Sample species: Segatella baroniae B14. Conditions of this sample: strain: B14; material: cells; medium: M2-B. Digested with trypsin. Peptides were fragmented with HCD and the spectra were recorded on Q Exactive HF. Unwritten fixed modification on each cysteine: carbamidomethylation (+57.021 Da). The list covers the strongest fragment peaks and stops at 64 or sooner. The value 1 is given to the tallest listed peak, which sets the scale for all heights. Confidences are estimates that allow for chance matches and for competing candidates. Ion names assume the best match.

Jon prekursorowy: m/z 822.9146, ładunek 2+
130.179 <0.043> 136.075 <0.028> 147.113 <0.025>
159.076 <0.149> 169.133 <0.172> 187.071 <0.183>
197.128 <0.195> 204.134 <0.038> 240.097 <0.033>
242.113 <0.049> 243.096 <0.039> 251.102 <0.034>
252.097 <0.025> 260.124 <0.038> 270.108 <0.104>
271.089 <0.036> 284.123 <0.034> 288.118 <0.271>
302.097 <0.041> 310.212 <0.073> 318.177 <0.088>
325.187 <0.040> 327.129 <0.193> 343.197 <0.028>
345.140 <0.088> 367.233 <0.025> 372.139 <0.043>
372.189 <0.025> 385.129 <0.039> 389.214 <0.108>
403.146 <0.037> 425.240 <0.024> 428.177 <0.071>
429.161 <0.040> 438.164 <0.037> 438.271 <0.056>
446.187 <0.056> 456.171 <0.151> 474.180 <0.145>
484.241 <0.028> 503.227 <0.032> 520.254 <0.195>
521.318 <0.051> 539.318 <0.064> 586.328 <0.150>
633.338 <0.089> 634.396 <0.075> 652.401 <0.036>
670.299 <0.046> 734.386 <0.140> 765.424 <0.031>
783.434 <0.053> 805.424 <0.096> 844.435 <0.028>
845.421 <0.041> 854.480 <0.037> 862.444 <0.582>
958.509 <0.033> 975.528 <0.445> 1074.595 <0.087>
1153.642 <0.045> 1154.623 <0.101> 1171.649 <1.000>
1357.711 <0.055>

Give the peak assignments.
147.113,y1
204.134,y2
318.177,y3
389.214,y4
520.254,y5
633.338,y6
734.386,y7
805.424,y8
862.444,y9
975.528,y10
1074.595,y11
1171.649,y12
586.328,y12++
1357.711,y14
187.071,b2
288.118,b3
345.140,b4
474.180,b5
670.299,b7
372.189,y4-NH3
503.227,y5-NH3
844.435,y9-H2O
845.421,y9-NH3
958.509,y10-NH3
1153.642,y12-H2O
1154.623,y12-NH3
270.108,b3-H2O
327.129,b4-H2O
456.171,b5-H2O
159.076,a2
260.124,a3
446.187,a5
169.133,internal PV-CO
197.128,internal PV
284.123,internal GEP
310.212,internal PVI
343.197,internal IGAT
367.233,internal PVIG
438.271,internal PVIGA
539.318,internal PVIGAT

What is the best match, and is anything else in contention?
DATGEPVIGATIMANGK 0.99

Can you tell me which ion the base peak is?
The ion y12 accounts for m/z 1171.649: the last 12 residues (PVIGATIMANGK), charge 1+.

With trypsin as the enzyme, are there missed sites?
None were missed.

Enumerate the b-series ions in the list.
b2, b3, b4, b5 and b7.